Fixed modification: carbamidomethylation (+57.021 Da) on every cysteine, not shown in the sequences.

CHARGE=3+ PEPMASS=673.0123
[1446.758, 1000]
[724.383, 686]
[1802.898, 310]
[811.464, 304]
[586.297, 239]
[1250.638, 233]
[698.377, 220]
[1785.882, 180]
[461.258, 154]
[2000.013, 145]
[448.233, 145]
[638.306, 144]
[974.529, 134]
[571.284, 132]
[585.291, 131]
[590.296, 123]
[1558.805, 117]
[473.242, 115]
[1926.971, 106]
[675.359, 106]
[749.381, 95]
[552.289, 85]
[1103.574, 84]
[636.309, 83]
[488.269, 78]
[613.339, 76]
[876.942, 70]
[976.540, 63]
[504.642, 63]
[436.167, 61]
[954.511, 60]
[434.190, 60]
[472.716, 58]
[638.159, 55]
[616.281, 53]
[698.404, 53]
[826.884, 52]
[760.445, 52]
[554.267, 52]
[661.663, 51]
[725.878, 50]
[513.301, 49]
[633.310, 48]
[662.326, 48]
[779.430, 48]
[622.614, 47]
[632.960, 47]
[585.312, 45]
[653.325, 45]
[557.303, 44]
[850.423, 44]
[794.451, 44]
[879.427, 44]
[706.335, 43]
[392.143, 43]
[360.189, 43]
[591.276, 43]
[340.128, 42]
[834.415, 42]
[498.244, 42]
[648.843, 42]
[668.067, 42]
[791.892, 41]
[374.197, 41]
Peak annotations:
y11 1446.758
y14 1802.898
y6 811.464
y9 1250.638
y5 698.377
y14-NH3 1785.882
y3 448.233
y7 974.529
b5 571.284
y4 585.291
int(PVFE) 473.242
y10^2 675.359
b7-H2O 749.381
y8^2 552.289
y8 1103.574
b5-NH3 554.267
Possible peptides: {"TLNNQPVFEYILHCLR": "99%"}
Modifications: only the fixed ones
Mass error: -5.0 ppm
Matched intensity: 47%
Cleavages seen: 10 of 15
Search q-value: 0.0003
Residues whose order the peaks leave open: T1-L2, N3-Q5, C14-R16

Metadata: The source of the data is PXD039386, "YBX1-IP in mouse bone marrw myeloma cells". The sample material stems from Mus musculus. Recorded for this sample: material: bone marrow myeloma cells; treatment: immunoprecipitation with anti-YBX1 antibody; extract: YBX1 immunoprecipitate, in-gel trypsin digest. Proteins were digested with trypsin. The instrument was Q Exactive HF, and the fragmentation method was CID.